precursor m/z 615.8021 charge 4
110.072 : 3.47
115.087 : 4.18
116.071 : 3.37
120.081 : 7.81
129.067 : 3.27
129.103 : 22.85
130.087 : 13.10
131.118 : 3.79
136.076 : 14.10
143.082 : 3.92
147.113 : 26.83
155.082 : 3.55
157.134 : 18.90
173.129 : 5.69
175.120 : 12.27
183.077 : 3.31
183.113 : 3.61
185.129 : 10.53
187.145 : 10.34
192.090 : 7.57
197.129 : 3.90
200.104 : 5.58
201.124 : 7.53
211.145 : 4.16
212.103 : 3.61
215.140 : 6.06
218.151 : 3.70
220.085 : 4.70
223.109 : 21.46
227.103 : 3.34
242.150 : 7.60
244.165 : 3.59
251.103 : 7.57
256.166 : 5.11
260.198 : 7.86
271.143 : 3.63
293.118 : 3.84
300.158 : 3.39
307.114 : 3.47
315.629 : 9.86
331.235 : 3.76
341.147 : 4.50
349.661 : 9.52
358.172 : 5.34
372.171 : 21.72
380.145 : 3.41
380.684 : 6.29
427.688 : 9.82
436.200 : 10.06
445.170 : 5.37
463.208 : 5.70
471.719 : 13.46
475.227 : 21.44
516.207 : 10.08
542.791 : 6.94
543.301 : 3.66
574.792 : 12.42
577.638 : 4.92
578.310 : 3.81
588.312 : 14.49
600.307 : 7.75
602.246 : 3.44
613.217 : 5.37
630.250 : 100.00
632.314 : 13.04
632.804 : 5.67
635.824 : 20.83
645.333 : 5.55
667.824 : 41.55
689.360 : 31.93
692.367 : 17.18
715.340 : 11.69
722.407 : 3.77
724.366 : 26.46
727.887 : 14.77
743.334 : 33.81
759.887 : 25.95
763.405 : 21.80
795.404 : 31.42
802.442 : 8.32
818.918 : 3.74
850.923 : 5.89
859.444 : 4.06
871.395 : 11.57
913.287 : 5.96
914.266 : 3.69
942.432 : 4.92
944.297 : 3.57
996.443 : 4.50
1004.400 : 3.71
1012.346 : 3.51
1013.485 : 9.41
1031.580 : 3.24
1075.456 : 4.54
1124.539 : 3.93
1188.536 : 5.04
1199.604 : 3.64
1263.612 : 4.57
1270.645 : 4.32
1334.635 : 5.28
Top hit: K(fo)QC(cam)ANLQAAIADAEQRGEM(ox)ALK
ID confidence: fairly confident, 85%
Mods: formylation on K1, carbamidomethylation on C3 and oxidation on M19; Mass error: -4.2 ppm; Share of listed intensity explained: 41%; Observed mass: 2459.179 Da; Order not fixed by the main ion series: K1-Q2, C3-L6, A13-M19
Peak assignments: 129.103 a1; 130.087 y1-NH3; 143.082 b2^2; 147.113 y1; 256.166 int. AAI; 260.198 y2; 271.143 int. QAA; 300.158 int. IAD; 331.235 y3; 427.688 b7-NH3^2; 463.208 b8-NH3^2; 471.719 b8^2; 542.791 y10-CH4SO^2; 574.792 y10^2; 600.307 y11-CH4SO^2; 632.314 y11^2; 635.824 y12-CH4SO^2; 667.824 y12^2; 692.367 y13-CH4SO^2; 724.366 y13^2; 727.887 y14-CH4SO^2; 759.887 y14^2; 763.405 y15-CH4SO^2; 795.404 y15^2; 850.923 y16-NH3^2; 859.444 y16^2; 871.395 b7; 942.432 b8; 996.443 b9-NH3; 1013.485 b9; 1199.604 y11-CH4SO; 1263.612 y11; 1270.645 y12-CH4SO; 1334.635 y12

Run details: The origin of the sample is Homo sapiens. Recorded for this sample: material: integrin adhesion complexes from keratinocytes; time: 72 h culture; extract: DTBP-crosslinked integrin adhesion complex isolation, in-gel trypsin digestion. Digested with trypsin. Recorded on Q Exactive HF.